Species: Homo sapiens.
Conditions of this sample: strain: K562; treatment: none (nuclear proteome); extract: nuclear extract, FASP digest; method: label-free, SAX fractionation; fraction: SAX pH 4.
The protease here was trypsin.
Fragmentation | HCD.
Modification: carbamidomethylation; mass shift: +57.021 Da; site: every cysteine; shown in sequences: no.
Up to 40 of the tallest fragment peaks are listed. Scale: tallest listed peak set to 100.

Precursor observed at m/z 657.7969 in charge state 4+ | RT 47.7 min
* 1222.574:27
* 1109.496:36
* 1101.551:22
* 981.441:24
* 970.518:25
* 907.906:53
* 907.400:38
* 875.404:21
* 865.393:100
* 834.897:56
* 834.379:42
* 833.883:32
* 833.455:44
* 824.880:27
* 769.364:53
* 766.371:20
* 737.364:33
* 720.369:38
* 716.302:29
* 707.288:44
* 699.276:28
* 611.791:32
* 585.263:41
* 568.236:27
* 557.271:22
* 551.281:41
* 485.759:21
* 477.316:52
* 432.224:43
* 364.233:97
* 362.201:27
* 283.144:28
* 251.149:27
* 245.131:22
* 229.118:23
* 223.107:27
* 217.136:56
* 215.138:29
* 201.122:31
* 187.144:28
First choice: LDNNQMVM[Oxidation]ESDILQEDHHTSQK
Chance of being right: 0.99
Mods: oxidation on M8
Elemental formula: C106H170N32O42S2
Bond coverage: 11 of 21
Source protein: Telomere-associated protein RIF1 (RIF1, Q5UIP0)
Residues the ladder does not order: L1-D2, N3-Q5, S10-I12, E15-D16, H17-T19, S20-K22
Fragment ions:
* 1222.574:27 y10
* 1109.496:36 y9
* 1101.551:22 ?
* 981.441:24 y8
* 970.518:25 ?
* 907.906:53 y15^2 isotope
* 907.400:38 y15^2
* 875.404:21 y15-64^2
* 865.393:100 ?
* 834.897:56 ?
* 834.379:42 y7-18
* 833.883:32 y14^2
* 833.455:44 ?
* 824.880:27 y14-18^2
* 769.364:53 y13^2
* 766.371:20 ?
* 737.364:33 y6
* 720.369:38 ?
* 716.302:29 b6
* 707.288:44 ?
* 699.276:28 b6-17
* 611.791:32 y10^2
* 585.263:41 b5
* 568.236:27 b5-17
* 557.271:22 ?
* 551.281:41 ?
* 485.759:21 ?
* 477.316:52 ?
* 432.224:43 ?
* 364.233:97 ?
* 362.201:27 y3
* 283.144:28 ?
* 251.149:27 ?
* 245.131:22 ?
* 229.118:23 b2
* 223.107:27 ?
* 217.136:56 ?
* 215.138:29 ?
* 201.122:31 a2
* 187.144:28 ?